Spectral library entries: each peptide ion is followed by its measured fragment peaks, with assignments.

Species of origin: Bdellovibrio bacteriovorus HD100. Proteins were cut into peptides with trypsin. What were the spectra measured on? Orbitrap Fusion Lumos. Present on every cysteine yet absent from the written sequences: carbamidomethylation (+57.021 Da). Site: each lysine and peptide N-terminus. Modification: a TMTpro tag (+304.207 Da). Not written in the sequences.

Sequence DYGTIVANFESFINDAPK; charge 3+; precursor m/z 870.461
120.080	12	immonium F
175.119	6	?
224.359	2	?
226.822	61	?
230.077	3	internal ND
233.165	2	?
235.107	3	internal SF
243.134	2	?
243.403	2	?
243.940	2	?
262.119	4	internal NF
277.118	7	internal FE
305.214	4	cleaved tag
333.154	3	internal ANF
341.218	2	?
343.160	6	internal IND
346.139	9	internal FES-H2O
360.154	2	?
364.150	5	internal FES
388.287	3	?
391.160	3	internal NFE
417.177	4	?
418.726	13	?
420.242	6	b1
427.732	13	?
451.319	13	y1
470.259	4	?
477.266	26	?
512.786	12	?
547.368	3	?
548.372	100	y2
565.334	2	?
569.807	5	?
579.268	2	?
583.298	3	b2
619.410	23	y3
631.275	3	?
640.325	6	b3
643.340	22	?
695.414	3	?
699.349	3	?
713.382	2	a4
723.362	13	b4-H2O
734.435	12	y4
740.382	3	?
741.373	34	b4
741.500	3	?
826.460	6	a5
836.446	5	b5-H2O
848.479	21	y5
852.530	12	?
853.514	4	?
854.457	53	b5
952.498	5	?
953.524	43	b6
961.558	5	y6
1008.318	2	?
1016.678	2	?
1024.562	26	b7
1138.610	16	b8
1155.979	2	?
1160.611	2	?
1195.660	2	y8
1285.682	3	b9
1382.856	3	?
1414.713	3	b10
2622.154	3	?
Certainty: 99%

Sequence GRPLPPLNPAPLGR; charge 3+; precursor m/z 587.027
211.143	8	internal PL
226.822	28	?
259.671	11	b2 2+
265.685	4	?
268.165	5	internal PLG
285.191	3	?
286.176	3	?
299.684	15	b3-NH3 2+
308.197	8	b3 2+
328.198	3	y3-NH3
342.230	5	?
345.682	4	?
350.743	17	?
363.216	4	?
364.740	15	b4 2+
382.245	9	?
390.757	4	?
404.753	5	b5-NH3 2+
413.267	13	b5 2+
422.238	11	internal PPLN
425.250	24	y4-NH3
442.277	31	y4
451.320	4	?
461.793	13	b6 2+
476.316	3	?
501.310	21	b2-NH3
504.337	16	?
516.303	34	y10 2+
518.335	29	b2
575.356	78	b8 2+
610.366	48	y6
615.354	5	?
623.883	10	b9 2+
645.403	11	?
659.401	41	b10 2+
683.451	6	?
711.447	34	b4-NH3
724.409	24	y7
765.452	9	?
790.956	14	?
792.967	9	?
793.465	12	?
793.964	15	?
799.468	81	?
800.971	93	?
801.474	99	?
802.476	100	?
814.968	18	?
934.544	32	y9
988.571	4	?
990.567	3	?
991.577	4	?
994.575	4	?
1007.671	2	a7
1014.566	9	y10-NH3
1019.588	3	?
1031.599	52	y10
1035.661	2	b7
1121.715	2	a8
1130.670	2	?
1132.677	2	b8-NH3
1133.683	3	b8-NH3 isotope
1149.701	11	b8
1155.901	2	?
1156.666	2	?
1159.662	5	?
1162.672	4	?
1241.734	49	y12
1429.833	2	?
1799.978	2	?
Certainty: 99%

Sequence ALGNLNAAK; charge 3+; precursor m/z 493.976
226.810	3	?
226.825	26	?
228.133	4	internal NL
230.170	2	?
233.181	2	?
240.134	6	?
254.150	2	?
261.682	1	y2 2+
273.682	2	?
285.155	3	internal LGN
305.214	5	cleaved tag
308.192	2	?
325.151	2	?
330.704	2	?
348.256	3	a1
375.248	2	?
376.251	28	b1
382.171	3	?
387.246	5	?
388.288	3	?
408.186	3	?
413.243	3	?
435.752	2	?
448.763	3	?
450.316	2	?
451.319	53	y1
471.272	4	?
479.785	7	?
489.335	28	b2
521.354	2	?
522.357	40	y2
546.356	24	b3
563.385	2	?
593.393	19	y3
603.377	2	?
632.406	12	a4
659.399	3	?
660.399	100	b4
690.408	5	y4-NH3
707.437	10	y4
718.407	2	?
745.364	1	?
745.490	4	a5
773.484	11	b5
820.522	1	y5
887.526	2	b6
1020.289	1	?
1080.397	1	?
1211.053	1	?
Certainty: 99%

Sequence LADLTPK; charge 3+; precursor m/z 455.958
215.140	1	internal LT
226.082	2	?
226.822	11	?
230.170	3	?
274.189	1	?
274.690	38	y2 2+
305.214	7	cleaved tag
313.114	1	?
325.214	1	y3 2+
386.747	1	?
387.235	1	?
388.288	5	?
390.303	4	a1
392.056	1	?
409.751	5	?
415.161	2	?
418.298	14	b1
435.274	2	?
446.746	2	?
451.319	47	y1
489.335	10	b2
532.377	2	?
547.371	2	?
548.372	65	y2
598.388	2	?
603.359	4	?
604.362	100	b3
685.421	2	?
689.452	5	a4
717.446	27	b4
756.379	1	?
774.467	2	?
790.499	2	a5
800.479	2	b5-H2O
818.494	3	b5
Certainty: 98%

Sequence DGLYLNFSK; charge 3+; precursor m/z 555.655
120.080	22	immonium F
136.075	38	immonium Y
226.810	3	?
226.825	26	?
228.134	5	internal LN
230.170	5	?
234.123	7	internal NF-CO
235.107	2	internal FS
243.370	2	?
249.160	3	internal LY-CO
262.118	3	internal NF
277.154	2	internal LY
305.214	6	cleaved tag
312.757	1	?
330.179	1	?
343.212	1	y3 2+
349.149	2	internal NFS
379.059	1	?
382.716	1	?
383.208	1	?
388.288	5	?
391.195	2	internal YLN
417.213	2	?
418.299	2	?
420.240	9	b1
450.318	3	?
451.319	44	y1
475.320	1	?
477.262	23	b2
483.300	1	?
520.342	3	y2-H2O
537.348	4	?
538.351	67	y2
548.372	4	?
562.351	25	a3
589.344	6	?
590.346	100	b3
610.860	2	?
639.066	1	?
684.406	1	?
685.419	19	y3
725.414	20	a4
745.327	2	?
752.410	4	?
753.409	95	b4
782.434	8	y4-NH3
799.462	13	y4
813.510	1	?
838.500	2	a5
841.954	1	?
866.491	16	b5
895.519	4	y5-NH3
900.495	2	?
934.640	2	?
952.542	2	a6
980.536	11	b6
1155.871	2	?
1220.129	1	?
Certainty: 99%

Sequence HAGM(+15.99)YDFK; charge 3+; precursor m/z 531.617
207.643	16	?
221.640	25	b1 2+
226.813	19	?
226.829	24	?
230.170	6	?
235.107	4	?
257.158	19	b2 2+
285.169	7	?
285.669	100	b3 2+
305.214	20	cleaved tag
325.214	5	?
327.189	30	?
359.187	39	b4 2+
362.135	3	?
373.741	12	?
388.289	9	?
390.305	12	?
392.245	4	?
394.721	16	?
414.277	14	a1
418.299	42	?
426.722	11	?
440.719	4	b5 2+
441.270	5	?
442.273	45	b1
451.320	57	y1
466.232	44	?
498.234	15	b6 2+
510.281	8	p-CH4SO 3+
513.310	13	b2
552.370	6	?
570.332	21	b3
598.388	55	y2
621.353	10	?
625.370	3	?
649.421	10	?
653.370	8	b4-CH4SO
685.360	4	?
687.362	4	?
695.406	4	y3-H2O
713.415	30	y3
716.355	4	?
717.372	3	b4
723.406	3	?
745.347	6	?
746.472	4	?
876.477	17	y4
900.546	9	?
906.477	4	?
926.424	3	?
931.456	6	b6-CH4SO
999.047	3	?
1016.544	4	?
Certainty: 99%